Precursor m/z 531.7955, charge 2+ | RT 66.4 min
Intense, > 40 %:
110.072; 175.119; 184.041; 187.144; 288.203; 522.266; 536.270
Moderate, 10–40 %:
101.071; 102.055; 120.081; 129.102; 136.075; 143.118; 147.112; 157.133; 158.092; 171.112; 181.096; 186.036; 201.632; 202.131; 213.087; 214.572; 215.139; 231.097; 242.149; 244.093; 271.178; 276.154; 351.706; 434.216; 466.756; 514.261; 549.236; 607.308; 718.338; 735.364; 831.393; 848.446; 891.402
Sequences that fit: {"TIIQAPYEK": "99%"}
Modified residues: none | Theoretical neutral mass: 1061.5757 Da | Error: +0.7 ppm | Cleavages seen: 6 of 8 | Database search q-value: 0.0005 | Neutral mass: 1061.576 Da | Residues the ladder does not order: T1-I2, P6-Y7
Fragment ions: {"a2": 187.144, "y4": 536.270, "y1-H2O": 129.102, "b2": 215.139, "y5": 607.308, "y7": 848.446, "Y immonium": 136.075, "y1": 147.112, "E immonium": 102.055, "y6": 735.364, "y2": 276.154, "y6-NH3": 718.338, "Q immonium": 101.071}

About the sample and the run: Organism of origin: Sus scrofa domesticus. Protein digestion was performed with trypsin. Fragmentation: HCD; instrument: Q Exactive HF.